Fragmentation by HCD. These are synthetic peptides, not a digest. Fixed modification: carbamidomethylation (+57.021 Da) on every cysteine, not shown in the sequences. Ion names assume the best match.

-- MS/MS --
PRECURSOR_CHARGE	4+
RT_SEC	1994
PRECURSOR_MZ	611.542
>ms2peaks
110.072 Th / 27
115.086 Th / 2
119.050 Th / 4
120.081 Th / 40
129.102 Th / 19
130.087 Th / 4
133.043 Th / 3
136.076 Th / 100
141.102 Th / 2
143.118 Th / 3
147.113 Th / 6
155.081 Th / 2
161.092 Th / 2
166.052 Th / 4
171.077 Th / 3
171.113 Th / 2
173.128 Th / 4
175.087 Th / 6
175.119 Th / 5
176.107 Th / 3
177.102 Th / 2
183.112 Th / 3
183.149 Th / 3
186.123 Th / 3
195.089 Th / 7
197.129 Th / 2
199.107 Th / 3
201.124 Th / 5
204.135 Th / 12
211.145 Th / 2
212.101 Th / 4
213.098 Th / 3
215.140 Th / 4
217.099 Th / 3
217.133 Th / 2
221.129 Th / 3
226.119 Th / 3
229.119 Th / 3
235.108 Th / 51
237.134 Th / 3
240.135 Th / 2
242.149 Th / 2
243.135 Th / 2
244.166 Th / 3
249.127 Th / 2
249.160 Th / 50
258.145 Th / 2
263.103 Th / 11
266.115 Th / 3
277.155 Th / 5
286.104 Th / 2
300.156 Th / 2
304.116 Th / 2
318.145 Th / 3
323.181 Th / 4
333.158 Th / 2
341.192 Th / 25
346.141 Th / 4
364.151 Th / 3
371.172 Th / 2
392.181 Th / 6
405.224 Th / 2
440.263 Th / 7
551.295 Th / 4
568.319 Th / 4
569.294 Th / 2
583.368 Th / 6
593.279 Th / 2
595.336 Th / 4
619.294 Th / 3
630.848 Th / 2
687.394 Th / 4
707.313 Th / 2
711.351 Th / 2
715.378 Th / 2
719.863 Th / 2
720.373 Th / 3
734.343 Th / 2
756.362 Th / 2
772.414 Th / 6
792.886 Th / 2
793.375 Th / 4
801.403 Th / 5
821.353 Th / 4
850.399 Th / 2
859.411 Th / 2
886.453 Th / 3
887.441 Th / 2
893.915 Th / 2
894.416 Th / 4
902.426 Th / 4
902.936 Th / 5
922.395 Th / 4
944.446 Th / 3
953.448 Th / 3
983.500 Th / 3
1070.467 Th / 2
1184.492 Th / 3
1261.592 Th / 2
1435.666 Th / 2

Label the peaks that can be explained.
immonium H 110.072, immonium F 120.081, y1-H2O 129.102, y1-NH3 130.087, immonium Y 136.076, y1 147.113, y2-H2O 186.123, int(HG) 195.089, int(ID-CO) 201.124, y2 204.135, int(NP) 212.101, int(ID) 229.119, int(YA) 235.108, int(VH) 237.134, a2 249.160, y7+++ 258.145, int(DF) 263.103, b2 277.155, int(TSD-H2O) 286.104, int(TSD) 304.116, y3-H2O 323.181, int(GFQ) 333.158, y3 341.192, int(DFT-H2O) 346.141, int(DFT) 364.151, b3 392.181, y4 440.263, y5-NH3 551.295, y5 568.319, y13-NH3++ 711.351, y6 715.378, y13++ 719.863, y7 772.414, y14-NH3++ 792.886, y14++ 801.403, y15-NH3++ 850.399, y8 886.453, y16-NH3++ 893.915, y16++ 902.426, y16++ isotope 902.936, y17-NH3++ 944.446, y9 983.500

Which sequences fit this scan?
YIDFTSDYARNNPNGFQVHGK - 0.99

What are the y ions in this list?
y1, y2, y3, y4, y5, y6, y7, y8, y9, y13, y14 and y16.

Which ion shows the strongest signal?
The peak at m/z 136.076 belongs to immonium Y, i.e. the immonium ion of tyrosine.